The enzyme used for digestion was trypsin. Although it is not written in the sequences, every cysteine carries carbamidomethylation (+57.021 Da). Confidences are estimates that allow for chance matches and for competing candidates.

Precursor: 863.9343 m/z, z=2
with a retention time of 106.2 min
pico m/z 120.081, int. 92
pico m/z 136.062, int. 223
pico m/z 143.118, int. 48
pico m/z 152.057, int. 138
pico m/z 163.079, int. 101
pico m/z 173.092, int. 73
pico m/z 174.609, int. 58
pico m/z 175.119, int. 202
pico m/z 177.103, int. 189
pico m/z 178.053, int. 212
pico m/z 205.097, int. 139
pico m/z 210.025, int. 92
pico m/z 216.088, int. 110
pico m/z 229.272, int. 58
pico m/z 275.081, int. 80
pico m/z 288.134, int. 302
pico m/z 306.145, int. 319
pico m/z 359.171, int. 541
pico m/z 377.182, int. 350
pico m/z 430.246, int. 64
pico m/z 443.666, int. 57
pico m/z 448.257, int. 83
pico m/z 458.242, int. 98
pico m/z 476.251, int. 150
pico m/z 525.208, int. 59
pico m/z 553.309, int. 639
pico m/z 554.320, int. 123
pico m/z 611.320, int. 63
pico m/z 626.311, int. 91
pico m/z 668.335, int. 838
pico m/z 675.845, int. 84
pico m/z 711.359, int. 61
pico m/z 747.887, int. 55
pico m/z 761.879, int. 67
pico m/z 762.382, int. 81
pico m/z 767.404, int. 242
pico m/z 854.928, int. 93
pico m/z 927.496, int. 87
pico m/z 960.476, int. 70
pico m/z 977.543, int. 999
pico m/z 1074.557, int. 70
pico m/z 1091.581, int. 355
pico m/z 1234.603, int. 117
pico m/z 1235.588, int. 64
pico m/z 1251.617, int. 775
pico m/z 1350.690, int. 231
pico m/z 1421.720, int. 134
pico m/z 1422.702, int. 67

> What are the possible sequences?
GFTAVCNPLVN(deam)SYKR [very high]

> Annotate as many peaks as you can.
977.543 = y8, 668.335 = y5, 1251.617 = y10, 553.309 = y4, 359.171 = b4-18, 1091.581 = y9, 377.182 = b4, 306.145 = b3, 288.134 = b3-18, 767.404 = y6, 1350.690 = y11, 175.119 = y1, 177.103 = a2, 476.251 = b5, 205.097 = b2, 1421.720 = y12, 458.242 = b5-18, 854.928 = parent-18(2+), 120.081 = imm. F, 626.311 = y10(2+), 675.845 = y11(2+), 448.257 = a5, 275.081 = CN internal, 173.092 = TA internal, 1074.557 = y9-17, 711.359 = y12(2+)